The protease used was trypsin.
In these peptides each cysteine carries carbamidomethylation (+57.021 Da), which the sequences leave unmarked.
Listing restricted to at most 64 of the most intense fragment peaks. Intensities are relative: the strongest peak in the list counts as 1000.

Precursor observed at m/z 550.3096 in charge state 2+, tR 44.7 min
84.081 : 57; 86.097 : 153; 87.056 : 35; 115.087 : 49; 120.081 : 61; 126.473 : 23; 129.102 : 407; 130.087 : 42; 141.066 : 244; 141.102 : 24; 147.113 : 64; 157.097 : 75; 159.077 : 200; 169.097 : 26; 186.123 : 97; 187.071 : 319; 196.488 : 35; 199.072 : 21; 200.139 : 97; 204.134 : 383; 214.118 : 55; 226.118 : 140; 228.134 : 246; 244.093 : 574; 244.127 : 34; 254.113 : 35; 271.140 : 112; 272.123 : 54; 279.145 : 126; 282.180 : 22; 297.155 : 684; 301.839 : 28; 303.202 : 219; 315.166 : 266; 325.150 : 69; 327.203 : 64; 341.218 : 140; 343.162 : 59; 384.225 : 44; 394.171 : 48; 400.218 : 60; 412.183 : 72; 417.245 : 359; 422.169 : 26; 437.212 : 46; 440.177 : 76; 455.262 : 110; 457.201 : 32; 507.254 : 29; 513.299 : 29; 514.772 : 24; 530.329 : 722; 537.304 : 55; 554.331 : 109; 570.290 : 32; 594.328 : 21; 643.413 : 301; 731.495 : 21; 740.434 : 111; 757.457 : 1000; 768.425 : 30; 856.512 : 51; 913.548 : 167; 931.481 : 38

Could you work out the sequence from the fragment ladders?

A neutral mass of 1098.605 Da follows from the precursor at m/z 550.3096 with charge 2+.

y ladder (C-terminus first), start = water + proton (19.018):
y1 147.113: +128.095 = K
y2 204.134: +57.021 = G
y3 303.202: +99.068 = V
y4 417.245: +114.043 = N
y5 530.329: +113.084 = L/I
y6 643.413: +113.084 = L/I
y7 757.457: +114.044 = N
y? 913.548: +156.091 = a gap that fits R, or G + V (order open)
Beyond the last y ion, up to the whole peptide (MH+): 186.06 = a gap that fits W, or A + D, or E + G (order open)

b ladder (N-terminus first), start = proton (1.007):
b? 187.071: +186.064 = a gap that fits W, or A + D, or E + G (order open)
b? 244.093: +57.022 = G
b? 343.162: +99.069 = V
b? 457.201: +114.039 = N
b? 570.290: +113.089 = L/I

That gives [186.064 Da]GVNLLNVGK; these steps do not settle the rest. Any L could be I.

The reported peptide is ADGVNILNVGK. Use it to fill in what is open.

186.064: AD, 186.064 by calculation
Total: 1098.603 Da calculated, 1098.605 Da from the precursor.

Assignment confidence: confident, 99%
Fragment ions: [(757.457, "y7"), (530.329, "y5"), (244.093, "b3"), (129.102, "y1-H2O"), (204.134, "y2"), (417.245, "y4"), (187.071, "b2"), (643.413, "y6"), (315.166, "a4"), (228.134, "internal-NI"), (303.202, "y3"), (159.077, "a2"), (913.548, "y9"), (86.097, "imm(L/I)"), (341.218, "internal-NIL"), (271.140, "internal-GVN"), (740.434, "y7-NH3"), (455.262, "internal-NILN"), (186.123, "y2-H2O"), (200.139, "internal-NI-CO"), (440.177, "b5-NH3"), (157.097, "internal-GV"), (325.150, "b4-H2O"), (327.203, "internal-VNI"), (147.113, "y1"), (400.218, "y4-NH3"), (343.162, "b4"), (84.081, "imm(K-NH3)"), (214.118, "internal-VN"), (272.123, "internal-DGV"), (384.225, "internal-GVNI"), (130.087, "y1-NH3"), (87.056, "imm(N)"), (570.290, "b6"), (457.201, "b5"), (513.299, "y5-NH3")]